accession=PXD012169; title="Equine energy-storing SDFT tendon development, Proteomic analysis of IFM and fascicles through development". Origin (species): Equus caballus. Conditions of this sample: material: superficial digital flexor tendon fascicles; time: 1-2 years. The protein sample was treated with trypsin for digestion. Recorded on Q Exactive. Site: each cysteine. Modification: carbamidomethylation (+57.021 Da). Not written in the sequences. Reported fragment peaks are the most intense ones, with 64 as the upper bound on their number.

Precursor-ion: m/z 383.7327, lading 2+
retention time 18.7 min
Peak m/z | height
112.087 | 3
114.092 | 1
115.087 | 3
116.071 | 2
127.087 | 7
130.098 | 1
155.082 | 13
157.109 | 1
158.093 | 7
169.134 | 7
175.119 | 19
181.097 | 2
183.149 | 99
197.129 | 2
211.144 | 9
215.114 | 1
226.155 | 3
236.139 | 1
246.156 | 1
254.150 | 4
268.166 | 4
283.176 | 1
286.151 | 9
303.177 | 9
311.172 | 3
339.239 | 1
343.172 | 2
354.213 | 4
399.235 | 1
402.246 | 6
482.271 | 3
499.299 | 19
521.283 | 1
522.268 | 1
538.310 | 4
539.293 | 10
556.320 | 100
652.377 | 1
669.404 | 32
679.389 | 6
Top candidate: PIGPVGAR
Conf.: very high, 99%
Other candidates: none
Elemental formula: C34H59N11O9
Mass error: +1.5 ppm
Bonds covered: 7 of 7
Species: Equus caballus
Measured neutral mass: 765.451 Da
Termini: one end was not made by the enzyme
Order not fixed by the main ion series: none
Fragment assignments:
175.119: y1
246.156: y2
303.177: y3
402.246: y4
499.299: y5
556.320: y6
669.404: y7
211.144: b2
268.166: b3
157.109: y1-H2O
158.093: y1-NH3
286.151: y3-NH3
482.271: y5-NH3
539.293: y6-NH3
652.377: y7-NH3
183.149: a2
127.087: GP-CO internal
155.082: GP internal
169.134: PV-CO internal
197.129: PV internal
254.150: GPV internal
311.172: GPVG internal
112.087: R-NH3 immonium